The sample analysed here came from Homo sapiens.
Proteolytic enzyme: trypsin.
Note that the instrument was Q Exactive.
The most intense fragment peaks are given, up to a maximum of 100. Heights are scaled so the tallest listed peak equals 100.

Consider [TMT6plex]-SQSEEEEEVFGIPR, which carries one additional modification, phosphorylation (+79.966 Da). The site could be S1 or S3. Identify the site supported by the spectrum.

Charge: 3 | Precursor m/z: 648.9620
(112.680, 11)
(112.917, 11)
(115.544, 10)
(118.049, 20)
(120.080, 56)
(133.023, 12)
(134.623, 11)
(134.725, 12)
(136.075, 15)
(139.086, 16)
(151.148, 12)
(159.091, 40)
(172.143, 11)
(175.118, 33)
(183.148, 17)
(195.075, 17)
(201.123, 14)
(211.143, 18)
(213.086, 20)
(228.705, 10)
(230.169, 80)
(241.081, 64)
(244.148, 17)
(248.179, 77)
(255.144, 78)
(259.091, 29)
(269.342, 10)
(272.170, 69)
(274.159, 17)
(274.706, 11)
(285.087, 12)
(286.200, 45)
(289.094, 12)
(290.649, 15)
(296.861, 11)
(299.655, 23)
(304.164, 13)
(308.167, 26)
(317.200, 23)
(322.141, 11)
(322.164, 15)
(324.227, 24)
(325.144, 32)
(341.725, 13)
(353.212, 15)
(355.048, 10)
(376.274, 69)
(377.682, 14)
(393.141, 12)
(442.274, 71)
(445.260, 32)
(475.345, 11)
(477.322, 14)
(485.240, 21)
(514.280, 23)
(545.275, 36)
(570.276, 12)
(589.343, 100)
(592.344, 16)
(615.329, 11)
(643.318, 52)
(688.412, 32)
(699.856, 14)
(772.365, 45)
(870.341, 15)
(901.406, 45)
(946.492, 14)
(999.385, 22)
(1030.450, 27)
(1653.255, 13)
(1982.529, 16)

b1 at 317.200 and b2 at 445.260: consistent with S3, not with S1. The position is S3, as in [TMT6plex]-SQS[Phospho]EEEEEVFGIPR.

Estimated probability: 0.99
Peak annotations: 589.343 (y5), 230.169 (whole tag), 255.144 (y2-NH3), 442.274 (y4), 272.170 (y2), 120.080 (F immonium), 643.318 (b4-H3PO4), 901.406 (b6-H3PO4), 772.365 (b5-H3PO4), 175.118 (y1), 445.260 (b2), 688.412 (y6), 1030.450 (b7-H3PO4), 317.200 (b1), 514.280 (b3-H3PO4), 999.385 (b6), 870.341 (b5), 946.492 (y8), 304.164 (internal VFG)